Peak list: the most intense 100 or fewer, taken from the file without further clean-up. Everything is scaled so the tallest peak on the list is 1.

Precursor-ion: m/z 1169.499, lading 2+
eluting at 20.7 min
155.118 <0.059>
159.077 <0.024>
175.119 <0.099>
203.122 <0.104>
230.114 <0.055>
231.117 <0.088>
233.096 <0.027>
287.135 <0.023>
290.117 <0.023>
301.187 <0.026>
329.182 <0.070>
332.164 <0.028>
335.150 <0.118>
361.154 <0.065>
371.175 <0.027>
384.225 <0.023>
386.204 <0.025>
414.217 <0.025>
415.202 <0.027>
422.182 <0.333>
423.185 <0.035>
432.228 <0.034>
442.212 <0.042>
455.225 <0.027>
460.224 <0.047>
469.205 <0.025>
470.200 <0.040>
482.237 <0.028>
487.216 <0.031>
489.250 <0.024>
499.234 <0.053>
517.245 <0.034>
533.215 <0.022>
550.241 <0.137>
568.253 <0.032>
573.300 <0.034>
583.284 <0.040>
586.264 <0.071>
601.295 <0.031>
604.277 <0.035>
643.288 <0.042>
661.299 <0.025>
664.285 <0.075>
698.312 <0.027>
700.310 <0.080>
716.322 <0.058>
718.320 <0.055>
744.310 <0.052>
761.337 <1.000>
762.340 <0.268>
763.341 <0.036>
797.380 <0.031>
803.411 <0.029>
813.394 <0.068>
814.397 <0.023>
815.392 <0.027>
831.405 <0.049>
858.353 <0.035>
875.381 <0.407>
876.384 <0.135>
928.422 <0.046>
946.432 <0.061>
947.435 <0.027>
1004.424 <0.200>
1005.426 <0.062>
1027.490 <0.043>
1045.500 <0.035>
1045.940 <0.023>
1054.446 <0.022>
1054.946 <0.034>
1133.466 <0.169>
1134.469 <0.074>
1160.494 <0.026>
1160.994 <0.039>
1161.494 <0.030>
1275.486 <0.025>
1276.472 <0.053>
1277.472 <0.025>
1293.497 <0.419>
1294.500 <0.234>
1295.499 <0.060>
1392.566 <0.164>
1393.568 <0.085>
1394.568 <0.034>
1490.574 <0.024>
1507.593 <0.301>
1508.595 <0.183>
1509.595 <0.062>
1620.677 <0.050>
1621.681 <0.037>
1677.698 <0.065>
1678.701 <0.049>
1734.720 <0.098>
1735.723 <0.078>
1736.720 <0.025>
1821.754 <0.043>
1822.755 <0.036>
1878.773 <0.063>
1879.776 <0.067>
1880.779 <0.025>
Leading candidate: VMTGAGSGGIDVC(cam)EENPNQSC(cam)R
How sure: almost certain, 99%
Next best: none found
Modified residues: carbamidomethylation on C13 and carbamidomethylation on C21
Formula: C90H148N30O37S3
Monoisotopic mass: 2336.9784 Da
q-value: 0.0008
From protein: Enhanced entry protein EnhA (C3928_04245, A0A0C9NYS4)
Residues: 81-102
Taxon: Legionella pneumophila
Order not shown by the fragments: V1-M2, G4-A5
Fragment assignments: int. TG = 159.077, y1 = 175.119, a2 = 203.122, int. TGA = 230.114, b2 = 231.117, int. MT = 233.096, int. TGAG = 287.135, int. MTG = 290.117, b3 = 332.164, y2 = 335.150, int. MTGA = 361.154, b4-H2O = 371.175, y3 = 422.182, y3 M+1 = 423.185, a5 = 432.228, b5-H2O = 442.212, b5 = 460.224, a6 = 489.250, b6-H2O = 499.234, b6 = 517.245, y4-NH3 = 533.215, y4 = 550.241, b7-H2O = 586.264, b7 = 604.277, b8-H2O = 643.288, b8 = 661.299, y5 = 664.285, b9-H2O = 700.310, b9 = 718.320, y6-NH3 = 744.310, y6 = 761.337, y6 M+1 = 762.340, y6 M+2 = 763.341, a10 = 803.411, b10-H2O = 813.394, b10-H2O M+1 = 814.397, b10 = 831.405, y7-NH3 = 858.353, y7 = 875.381, y7 M+1 = 876.384, b11-H2O = 928.422, b11 = 946.432, b11 M+1 = 947.435, y8 = 1004.424, y8 M+1 = 1005.426, b12-H2O = 1027.490, b12 = 1045.500, y20 2+ = 1054.446, y20 2+ M+1 = 1054.946, y9 = 1133.466, y9 M+1 = 1134.469, p-H2O 2+ = 1160.494, p-H2O 2+ M+1 = 1160.994, p-H2O 2+ M+2 = 1161.494, y10-H2O = 1275.486, y10-NH3 = 1276.472, y10-NH3 M+1 = 1277.472, y10 = 1293.497, y10 M+1 = 1294.500, y10 M+2 = 1295.499, y11 = 1392.566, y11 M+1 = 1393.568, y11 M+2 = 1394.568, y12-NH3 = 1490.574, y12 = 1507.593, y12 M+1 = 1508.595, y12 M+2 = 1509.595, y13 = 1620.677, y13 M+1 = 1621.681, y14 = 1677.698, y14 M+1 = 1678.701, y15 = 1734.720, y15 M+1 = 1735.723, y15 M+2 = 1736.720, y16 = 1821.754, y16 M+1 = 1822.755, y17 = 1878.773, y17 M+1 = 1879.776, y17 M+2 = 1880.779

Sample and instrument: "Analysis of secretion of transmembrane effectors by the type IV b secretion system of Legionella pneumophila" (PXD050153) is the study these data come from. Taxon: Legionella pneumophila. The digest was prepared with trypsin. Peptides were fragmented with HCD and the spectra were recorded on Q Exactive.